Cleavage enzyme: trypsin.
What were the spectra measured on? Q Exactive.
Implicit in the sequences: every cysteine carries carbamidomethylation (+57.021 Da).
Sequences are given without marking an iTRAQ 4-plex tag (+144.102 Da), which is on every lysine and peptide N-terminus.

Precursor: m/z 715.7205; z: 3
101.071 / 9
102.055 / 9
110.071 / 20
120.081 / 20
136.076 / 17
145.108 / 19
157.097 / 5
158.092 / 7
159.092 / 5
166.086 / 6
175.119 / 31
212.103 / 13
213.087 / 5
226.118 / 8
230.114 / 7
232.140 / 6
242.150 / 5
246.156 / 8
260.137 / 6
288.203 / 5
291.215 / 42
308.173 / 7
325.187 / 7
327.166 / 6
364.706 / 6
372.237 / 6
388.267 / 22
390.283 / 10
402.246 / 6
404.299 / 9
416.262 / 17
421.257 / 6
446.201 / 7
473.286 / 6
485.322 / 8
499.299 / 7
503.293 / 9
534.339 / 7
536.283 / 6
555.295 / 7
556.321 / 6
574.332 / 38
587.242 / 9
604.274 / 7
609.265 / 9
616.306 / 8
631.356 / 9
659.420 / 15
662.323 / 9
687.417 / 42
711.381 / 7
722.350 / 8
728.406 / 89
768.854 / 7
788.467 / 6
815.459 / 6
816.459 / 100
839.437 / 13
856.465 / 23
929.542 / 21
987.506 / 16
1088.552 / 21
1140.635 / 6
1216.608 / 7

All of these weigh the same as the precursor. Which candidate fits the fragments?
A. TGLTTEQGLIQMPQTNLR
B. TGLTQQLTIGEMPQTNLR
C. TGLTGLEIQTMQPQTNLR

C - TGLTGLEIQTMQPQTNLR.

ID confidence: 99%
Fragment matches: {"Q immonium": 101.071, "E immonium": 102.055, "whole tag": 145.108, "y1-NH3": 158.092, "y1": 175.119, "internal QT-H2O": 212.103, "internal QP": 226.118, "internal QT": 230.114, "internal IQ": 242.150, "b1": 246.156, "y2": 288.203, "internal PQT": 327.166, "y6 2+": 364.706, "a3": 388.267, "y3": 402.246, "b3": 416.262, "b4-H2O": 499.299, "y4": 503.293, "b5-H2O": 556.321, "b5": 574.332, "y5": 631.356, "a6": 659.420, "b6": 687.417, "y6-NH3": 711.381, "y6": 728.406, "a7": 788.467, "b7": 816.459, "y7-NH3": 839.437, "y7": 856.465, "b8": 929.542, "y8": 987.506, "y9": 1088.552, "b10-H2O": 1140.635, "y10": 1216.608}